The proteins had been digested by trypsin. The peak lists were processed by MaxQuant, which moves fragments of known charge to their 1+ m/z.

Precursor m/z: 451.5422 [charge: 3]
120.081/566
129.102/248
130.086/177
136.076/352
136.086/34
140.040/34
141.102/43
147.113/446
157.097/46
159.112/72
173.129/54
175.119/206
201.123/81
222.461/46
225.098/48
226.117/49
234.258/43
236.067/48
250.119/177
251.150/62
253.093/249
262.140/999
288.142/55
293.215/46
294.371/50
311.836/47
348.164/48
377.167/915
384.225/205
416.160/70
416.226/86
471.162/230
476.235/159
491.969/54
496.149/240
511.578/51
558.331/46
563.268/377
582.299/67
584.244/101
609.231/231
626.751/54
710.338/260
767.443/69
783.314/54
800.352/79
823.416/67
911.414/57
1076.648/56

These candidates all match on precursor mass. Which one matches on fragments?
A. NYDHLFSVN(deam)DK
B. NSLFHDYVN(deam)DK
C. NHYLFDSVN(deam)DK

Candidate A. The matched b and y ions number 7 for A, 4 for B and 5 for C.

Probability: 0.99
Marked peaks: Imm-F at 120.08; y1-H2O at 129.10; y1-NH3 at 130.09; Imm-Y at 136.08; y1 at 147.11; internal-DH-CO at 225.10; a2 at 250.12; internal-HL at 251.15; internal-DH at 253.09; y2 at 262.14; y3 at 377.17; internal-YDH at 416.16; y4 at 476.24; y5 at 563.27; y6 at 710.34; y7 at 823.42